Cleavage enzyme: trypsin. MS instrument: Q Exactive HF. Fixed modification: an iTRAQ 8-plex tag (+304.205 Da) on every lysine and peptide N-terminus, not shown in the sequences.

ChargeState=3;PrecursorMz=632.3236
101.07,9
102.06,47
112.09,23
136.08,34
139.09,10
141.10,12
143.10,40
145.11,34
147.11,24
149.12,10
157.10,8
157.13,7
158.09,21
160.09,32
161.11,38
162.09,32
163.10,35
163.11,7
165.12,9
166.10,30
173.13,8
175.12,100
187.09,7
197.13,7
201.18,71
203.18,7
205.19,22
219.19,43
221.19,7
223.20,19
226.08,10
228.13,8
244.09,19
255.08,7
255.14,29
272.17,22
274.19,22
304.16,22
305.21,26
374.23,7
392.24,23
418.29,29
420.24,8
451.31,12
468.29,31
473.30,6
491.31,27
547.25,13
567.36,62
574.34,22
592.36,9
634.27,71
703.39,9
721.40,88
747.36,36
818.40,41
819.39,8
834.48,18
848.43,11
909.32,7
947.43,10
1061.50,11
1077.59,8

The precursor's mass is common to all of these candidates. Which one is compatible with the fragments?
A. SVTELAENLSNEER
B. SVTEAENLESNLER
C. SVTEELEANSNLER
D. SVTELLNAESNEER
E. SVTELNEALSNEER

E: SVTELNEALSNEER. Matched b and y ions per candidate: 11 for A, 7 for B, 6 for C, 10 for D and 14 for E.

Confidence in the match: 0.99
Fragment annotation: 102.06 imm E, 112.09 imm R-NH3, 158.09 y1-NH3, 175.12 y1, 304.16 y2, 305.21 cleaved tag, 392.24 b1, 473.30 b2-H2O, 491.31 b2, 547.25 y4, 574.34 b3-H2O, 592.36 b3, 634.27 y5, 703.39 b4-H2O, 721.40 b4, 747.36 y6, 818.40 y7, 834.48 b5, 947.43 y8, 1061.50 y9, 1077.59 b7